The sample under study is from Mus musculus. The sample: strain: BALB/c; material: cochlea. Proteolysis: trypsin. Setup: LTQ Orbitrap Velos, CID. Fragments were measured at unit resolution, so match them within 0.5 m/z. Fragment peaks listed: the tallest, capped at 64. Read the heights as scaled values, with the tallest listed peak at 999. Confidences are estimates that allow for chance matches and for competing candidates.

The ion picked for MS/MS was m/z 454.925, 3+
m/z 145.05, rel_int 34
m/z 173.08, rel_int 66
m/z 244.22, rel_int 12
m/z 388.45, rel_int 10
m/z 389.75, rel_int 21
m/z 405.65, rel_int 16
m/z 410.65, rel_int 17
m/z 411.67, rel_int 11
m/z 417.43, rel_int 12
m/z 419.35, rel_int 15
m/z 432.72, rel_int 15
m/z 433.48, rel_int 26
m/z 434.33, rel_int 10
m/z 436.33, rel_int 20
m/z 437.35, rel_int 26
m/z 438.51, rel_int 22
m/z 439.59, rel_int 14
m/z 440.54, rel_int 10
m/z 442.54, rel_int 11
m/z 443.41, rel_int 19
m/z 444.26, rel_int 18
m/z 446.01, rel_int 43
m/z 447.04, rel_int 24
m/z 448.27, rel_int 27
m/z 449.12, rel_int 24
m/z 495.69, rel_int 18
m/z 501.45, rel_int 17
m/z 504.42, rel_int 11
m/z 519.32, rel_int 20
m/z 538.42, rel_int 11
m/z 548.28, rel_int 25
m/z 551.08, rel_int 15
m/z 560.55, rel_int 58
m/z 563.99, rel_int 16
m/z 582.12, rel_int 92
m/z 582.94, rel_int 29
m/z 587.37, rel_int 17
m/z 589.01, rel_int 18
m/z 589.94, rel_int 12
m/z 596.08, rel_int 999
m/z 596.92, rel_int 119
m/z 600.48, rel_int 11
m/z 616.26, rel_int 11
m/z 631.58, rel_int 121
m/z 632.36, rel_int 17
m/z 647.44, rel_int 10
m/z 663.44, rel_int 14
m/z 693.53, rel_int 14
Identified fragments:
mz,ion
560.55,y9(2+)
596.08,y10(2+) +A
631.58,y11(2+) +A
173.08,b2 +TA
145.05,a2
Assignment: TAAENEFVLLKK, 95%
Modifications: none; Chemical formula: C62H103N15O19; Share of listed intensity explained: 58%; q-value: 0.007